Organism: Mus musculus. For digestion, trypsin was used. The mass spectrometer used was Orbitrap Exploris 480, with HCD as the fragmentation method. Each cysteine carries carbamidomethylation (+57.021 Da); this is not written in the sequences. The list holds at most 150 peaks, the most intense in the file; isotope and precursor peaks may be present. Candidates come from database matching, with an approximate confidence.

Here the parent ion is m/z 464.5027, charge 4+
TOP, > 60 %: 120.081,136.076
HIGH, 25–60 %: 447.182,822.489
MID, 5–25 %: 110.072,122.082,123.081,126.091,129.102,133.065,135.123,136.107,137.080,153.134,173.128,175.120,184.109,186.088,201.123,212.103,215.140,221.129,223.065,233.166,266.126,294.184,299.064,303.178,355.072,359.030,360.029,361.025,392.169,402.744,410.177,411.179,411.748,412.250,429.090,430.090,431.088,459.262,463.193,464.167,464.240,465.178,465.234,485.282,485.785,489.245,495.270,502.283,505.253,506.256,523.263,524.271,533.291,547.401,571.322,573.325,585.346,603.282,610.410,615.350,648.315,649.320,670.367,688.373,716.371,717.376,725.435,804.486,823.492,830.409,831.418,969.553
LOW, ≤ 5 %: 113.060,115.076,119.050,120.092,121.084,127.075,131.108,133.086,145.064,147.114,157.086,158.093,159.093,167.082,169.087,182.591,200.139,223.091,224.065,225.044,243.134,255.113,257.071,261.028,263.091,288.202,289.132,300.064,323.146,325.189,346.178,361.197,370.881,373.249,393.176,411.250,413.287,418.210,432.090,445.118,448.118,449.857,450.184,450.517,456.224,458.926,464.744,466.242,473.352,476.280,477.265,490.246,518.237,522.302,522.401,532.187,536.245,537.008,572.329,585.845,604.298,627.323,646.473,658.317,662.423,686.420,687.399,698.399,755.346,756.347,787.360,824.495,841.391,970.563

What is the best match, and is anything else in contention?
HQGSLYSLFPDHSVK[Label:13C(6)]K[Label:13C(6)] - firm

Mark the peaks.
153.134 [y1]; 473.352 [y4]; 610.410 [y5]; 725.435 [y6]; 822.489 [y7]; 411.748 [y7^2+]; 969.553 [y8]; 485.282 [y8^2+]; 585.346 [y10^2+]; 573.325 [y15^3+]; 266.126 [b2]; 323.146 [b3]; 410.177 [b4]; 523.263 [b5]; 135.123 [y1-18]; 136.107 [y1-17]; 804.486 [y7-18]; 402.744 [y7-18^2+]; 476.280 [y8-18^2+]; 392.169 [b4-18]; 505.253 [b5-18]; 755.346 [b7-18]; 495.270 [a5]; 158.093 [QG-28 internal]; 173.128 [SL-28 internal]; 186.088 [QG internal]; 201.123 [SL internal]; 536.245 [PDHSV internal]; 670.367 [PDHSVK[Label:13C(6)] internal]; 110.072 [Imm-H]; 120.081 [Imm-F]; 136.076 [Imm-Y]; 121.084 [Imm-F isotope]; 137.080 [Imm-Y isotope]; 393.176 [b4-18 isotope]; 411.179 [b4 isotope]; 412.250 [y7^2+ isotope]; 485.785 [y8^2+ isotope]; 506.256 [b5-18 isotope]; 524.271 [b5 isotope]; 585.845 [y10^2+ isotope]; 756.347 [b7-18 isotope]; 823.492 [y7 isotope]; 824.495 [y7 2nd isotope]; 970.563 [y8 isotope]